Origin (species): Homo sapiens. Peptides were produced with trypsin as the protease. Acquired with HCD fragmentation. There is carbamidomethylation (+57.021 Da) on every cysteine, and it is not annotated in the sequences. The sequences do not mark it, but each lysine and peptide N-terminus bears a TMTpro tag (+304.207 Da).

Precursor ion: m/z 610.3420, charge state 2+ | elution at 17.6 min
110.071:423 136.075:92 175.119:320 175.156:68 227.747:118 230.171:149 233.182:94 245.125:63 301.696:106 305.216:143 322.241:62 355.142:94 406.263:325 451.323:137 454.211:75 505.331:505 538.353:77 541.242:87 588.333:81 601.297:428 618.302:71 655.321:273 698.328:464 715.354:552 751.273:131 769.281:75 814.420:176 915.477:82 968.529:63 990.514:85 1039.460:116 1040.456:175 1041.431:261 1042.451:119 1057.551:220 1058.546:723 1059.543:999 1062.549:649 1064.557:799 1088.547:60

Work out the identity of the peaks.
175.119 [y1]; 618.302 [y5]; 715.354 [y6]; 814.420 [y7]; 406.263 [b1]; 505.331 [b2]; 245.125 [y2-NH3]; 698.328 [y6-NH3]; 355.142 [internal PPC]; 454.211 [internal VPPC]; 541.242 [internal PPCVS]; 305.216 [tag ion]

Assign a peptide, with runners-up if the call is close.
{"TVPPCVSR": 0.98}

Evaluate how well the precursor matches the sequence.
The deviation from the calculated m/z of 610.3430 is -1.7 ppm.

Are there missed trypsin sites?
No.